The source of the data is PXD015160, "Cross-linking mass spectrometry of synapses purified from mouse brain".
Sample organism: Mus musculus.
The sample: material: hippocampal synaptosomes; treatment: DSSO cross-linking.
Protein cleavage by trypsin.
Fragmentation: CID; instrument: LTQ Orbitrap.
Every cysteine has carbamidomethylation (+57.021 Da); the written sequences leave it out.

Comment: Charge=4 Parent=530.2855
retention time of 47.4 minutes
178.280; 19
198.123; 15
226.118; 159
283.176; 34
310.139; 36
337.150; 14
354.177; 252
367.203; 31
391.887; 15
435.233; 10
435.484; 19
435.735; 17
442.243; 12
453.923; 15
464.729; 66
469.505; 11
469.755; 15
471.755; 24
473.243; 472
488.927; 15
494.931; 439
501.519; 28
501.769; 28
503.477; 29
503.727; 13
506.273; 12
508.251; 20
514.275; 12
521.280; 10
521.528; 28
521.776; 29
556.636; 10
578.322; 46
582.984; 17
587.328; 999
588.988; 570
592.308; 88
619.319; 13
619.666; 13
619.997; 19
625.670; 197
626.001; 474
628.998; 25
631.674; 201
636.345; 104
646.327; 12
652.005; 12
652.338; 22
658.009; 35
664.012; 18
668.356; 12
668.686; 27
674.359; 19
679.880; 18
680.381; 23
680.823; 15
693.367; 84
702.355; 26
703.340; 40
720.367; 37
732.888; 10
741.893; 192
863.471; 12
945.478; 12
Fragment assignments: 863.471 = y8; 587.328 = y11++; 391.887 = y11+++; 693.367 = y13++; 741.893 = y14++; 494.931 = y14+++; 556.636 = y16+++; 588.988 = y17+++; 631.674 = y18+++; 674.359 = y19+++; 226.118 = b2; 354.177 = b3; 508.251 = b5; 636.345 = b6; 367.203 = b7++; 945.478 = b9; 473.243 = b9++; 628.998 = b18+++; 658.009 = b19+++; 652.338 = y6-NH3; 578.322 = y11-H2O++; 732.888 = y14-H2O++; 337.150 = b3-NH3; 619.319 = b6-NH3; 464.729 = b9-NH3++; 198.123 = a2; 283.176 = int PGK; 310.139 = int PPD; 592.308 = int PGKPPD
Proposed peptides:
  PQQPGKPPDPGRPPQHGLSK, probability 99%
Modified residues: none; Monoisotopic mass: 2117.1130 Da; Matched intensity: 75%; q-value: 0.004; Source protein: Protein piccolo (Pclo, Q9QYX7); Protein positions: 90-109; Taxon: Mus musculus; Residues whose order the peaks leave open: P8-D9, P10-R12, P13-L18